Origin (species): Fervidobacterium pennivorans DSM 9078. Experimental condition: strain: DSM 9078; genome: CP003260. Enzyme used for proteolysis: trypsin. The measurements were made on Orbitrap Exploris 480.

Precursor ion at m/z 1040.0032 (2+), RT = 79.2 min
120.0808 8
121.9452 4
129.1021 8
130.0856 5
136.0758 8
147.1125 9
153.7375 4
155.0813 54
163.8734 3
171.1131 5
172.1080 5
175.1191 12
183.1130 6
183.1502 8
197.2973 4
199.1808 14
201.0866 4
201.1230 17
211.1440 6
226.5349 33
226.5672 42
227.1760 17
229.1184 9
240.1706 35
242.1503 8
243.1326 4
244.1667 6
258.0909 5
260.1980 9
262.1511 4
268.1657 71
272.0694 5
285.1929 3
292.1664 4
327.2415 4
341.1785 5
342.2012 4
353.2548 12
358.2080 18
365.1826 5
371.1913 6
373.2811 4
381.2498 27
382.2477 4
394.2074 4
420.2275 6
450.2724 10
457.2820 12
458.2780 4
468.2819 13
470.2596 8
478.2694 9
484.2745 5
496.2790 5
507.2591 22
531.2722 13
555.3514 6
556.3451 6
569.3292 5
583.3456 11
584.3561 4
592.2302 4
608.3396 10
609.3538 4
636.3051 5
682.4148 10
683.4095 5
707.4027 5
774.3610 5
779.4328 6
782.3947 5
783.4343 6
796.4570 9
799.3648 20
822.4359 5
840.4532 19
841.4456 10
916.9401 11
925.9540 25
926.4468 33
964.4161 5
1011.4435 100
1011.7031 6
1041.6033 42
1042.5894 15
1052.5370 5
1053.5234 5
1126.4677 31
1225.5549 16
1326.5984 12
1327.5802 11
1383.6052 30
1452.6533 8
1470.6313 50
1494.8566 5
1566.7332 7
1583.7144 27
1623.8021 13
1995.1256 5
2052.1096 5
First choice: EVPGILSGTVDPDYESC(+57.02)IK (firm)
Molecular formula: C90H143N21O33S
Calculated mass: 2077.9878 Da
Error: +2.0 ppm
Share of listed intensity explained: 44%
Bond coverage: 14 of 18
Protein: Putative K(+)-stimulated pyrophosphate-energized sodium pump (hppA, H9UE74)
Location: 510-528
Neutral mass: 2077.992 Da
Residues the ladder does not order: E1-V2, P3-I5, P12-D13
Peak assignments: 147.1125 = y1 | 260.1980 = y2 | 420.2275 = y3 | 507.2591 = y4 | 636.3051 = y5 | 799.3648 = y6 | 1011.4435 = y8 | 1126.4677 = y9 | 1225.5549 = y10 | 1326.5984 = y11 | 1383.6052 = y12 | 1470.6313 = y13 | 1583.7144 = y14 | 925.9540 = y17 2+ | 229.1184 = b2 | 496.2790 = b5 | 609.3538 = b6 | 129.1021 = y1-H2O | 130.0856 = y1-NH3 | 1452.6533 = y13-H2O | 916.9401 = y17-H2O 2+ | 365.1826 = b4-H2O | 478.2694 = b5-H2O | 201.1230 = a2 | 468.2819 = a5 | 268.1657 = int PGI | 381.2498 = int PGIL | 136.0758 = imm(Y)